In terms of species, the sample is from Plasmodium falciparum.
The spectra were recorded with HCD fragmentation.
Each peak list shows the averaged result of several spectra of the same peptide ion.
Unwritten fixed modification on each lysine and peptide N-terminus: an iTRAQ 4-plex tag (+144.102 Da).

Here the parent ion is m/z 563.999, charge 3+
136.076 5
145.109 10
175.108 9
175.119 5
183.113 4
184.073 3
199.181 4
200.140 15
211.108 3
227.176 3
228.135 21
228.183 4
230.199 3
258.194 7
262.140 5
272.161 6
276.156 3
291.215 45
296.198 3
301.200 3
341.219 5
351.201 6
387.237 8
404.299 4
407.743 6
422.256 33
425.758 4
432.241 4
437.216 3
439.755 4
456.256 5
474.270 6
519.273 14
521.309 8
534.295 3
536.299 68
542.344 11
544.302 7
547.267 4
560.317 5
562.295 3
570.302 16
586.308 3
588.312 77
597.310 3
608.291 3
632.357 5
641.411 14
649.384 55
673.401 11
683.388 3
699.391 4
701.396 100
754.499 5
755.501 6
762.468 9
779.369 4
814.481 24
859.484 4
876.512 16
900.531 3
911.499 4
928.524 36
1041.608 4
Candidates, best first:
1. IESNLLNILNMK (very strong, 99%)
Modifications: only the fixed ones
Chemical formula: C69[13C]6H132N18[15N]2O21S
Calculated mass: 1688.9739 Da
Order taken from the database: none
Interpreted peaks: 145.11 tag ion | 199.18 internal LL-CO | 200.14 internal NL-CO | 227.18 internal LL | 228.14 internal NL | 230.20 a(1)+ | 258.19 b(1)+ | 291.22 y(1)+ | 341.22 internal NLL | 387.24 b(2)+ | 422.26 y(2)+ | 456.26 b(3)-H2O+ | 474.27 b(3)+ | 519.27 y(3)-NH3+ | 536.30 y(3)+ | 560.32 a(4)+ | 570.30 b(4)-H2O+ | 588.31 b(4)+ | 632.36 y(4)-NH3+ | 649.38 y(4)+ | 673.40 a(5)+ | 683.39 b(5)-H2O+ | 701.40 b(5)+ | 762.47 y(5)+ | 814.48 b(6)+ | 859.48 y(6)-NH3+ | 876.51 y(6)+ | 900.53 a(7)+ | 911.50 b(7)-NH3+ | 928.52 b(7)+ | 1041.61 b(8)+